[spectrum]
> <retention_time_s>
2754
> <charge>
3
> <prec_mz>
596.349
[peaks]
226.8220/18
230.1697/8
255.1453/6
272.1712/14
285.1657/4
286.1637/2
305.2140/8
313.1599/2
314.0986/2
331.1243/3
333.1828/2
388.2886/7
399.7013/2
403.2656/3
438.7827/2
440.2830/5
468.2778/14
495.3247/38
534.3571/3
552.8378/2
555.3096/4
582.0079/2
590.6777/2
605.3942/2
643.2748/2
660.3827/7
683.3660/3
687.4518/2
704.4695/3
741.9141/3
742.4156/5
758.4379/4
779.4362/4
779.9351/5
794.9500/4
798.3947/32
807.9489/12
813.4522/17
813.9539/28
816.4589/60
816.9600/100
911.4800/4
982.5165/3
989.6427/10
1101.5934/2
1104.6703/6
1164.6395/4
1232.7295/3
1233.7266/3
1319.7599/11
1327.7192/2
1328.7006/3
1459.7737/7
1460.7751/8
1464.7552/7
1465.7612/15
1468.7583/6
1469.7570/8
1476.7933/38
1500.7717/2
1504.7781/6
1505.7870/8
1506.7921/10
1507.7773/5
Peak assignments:
272.1712  y2 +PR
704.4695  y3 +K[TMTpro]
403.2656  y4²⁺ +T
438.7827  y5²⁺ +A
989.6427  y6 +L
495.3247  y6²⁺
1104.6703  y7 +D
552.8378  y7²⁺
1232.7295  y8 +Q
1319.7599  y9 +S
660.3827  y9²⁺
468.2778  b1 +[TMTpro]-Y
555.3096  b2 +S
683.3660  b3 +Q
798.3947  b4 +D
911.4800  b5 +L
982.5165  b6 +A
758.4379  b8²⁺ +TK[TMTpro]
255.1453  y2-NH3
687.4518  y3-NH3
440.2830  a1
590.6777  precursor-NH3³⁺
331.1243  int SQD
605.3942  int ATK[TMTpro]
305.2140  intact tag
1233.7266  y8 iso1
Interpretation: [TMTpro]-YSQDLATK[TMTpro]PR, probability 99%
Mods: a TMTpro tag on the N-terminus and a TMTpro tag on K8; Cleavages seen: 8 of 9; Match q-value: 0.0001; Order not fixed by the main ion series: P9-R10

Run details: Proteins were digested with trypsin. Mass spectrometer: Orbitrap Fusion Lumos.